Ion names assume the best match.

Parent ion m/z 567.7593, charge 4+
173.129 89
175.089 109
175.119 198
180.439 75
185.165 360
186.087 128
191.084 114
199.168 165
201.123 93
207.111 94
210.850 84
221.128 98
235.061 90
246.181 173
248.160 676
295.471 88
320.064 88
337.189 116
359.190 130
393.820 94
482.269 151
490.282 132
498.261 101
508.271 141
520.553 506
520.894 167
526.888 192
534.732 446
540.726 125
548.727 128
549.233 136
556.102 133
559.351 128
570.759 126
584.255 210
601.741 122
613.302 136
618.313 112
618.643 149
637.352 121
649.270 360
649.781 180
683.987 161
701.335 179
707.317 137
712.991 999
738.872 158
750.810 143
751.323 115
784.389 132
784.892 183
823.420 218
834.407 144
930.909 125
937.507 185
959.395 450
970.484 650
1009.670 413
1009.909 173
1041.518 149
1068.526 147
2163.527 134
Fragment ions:
- 248.16: y2+
- 490.28: y4+
- 637.35: y5+
- 823.42: y7+
- 970.48: y8+
- 1041.52: y9+
- 683.99: y18+++
- 712.99: y19+++
- 649.78: b12++
- 359.19: y3-H2O+
- 191.08: a2+
Putative peptide: MSGNGREWGDHAFGEFLETK
Estimated confidence: high, 90%
Other possibilities: nothing close
Mass error: +0.7 ppm
Bond coverage: 8 of 19
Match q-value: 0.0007
Species: Caulobacter vibrioides
Precursor neutral mass: 2267.008 Da
Order not fixed by the main ion series: G3-H11, G14-E15, L17-E18, T19-K20

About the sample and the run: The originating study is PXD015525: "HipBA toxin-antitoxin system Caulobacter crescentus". Organism(s): Caulobacter vibrioides NA1000. The digest was prepared with trypsin. Acquisition details: instrument Q Exactive, fragmentation HCD.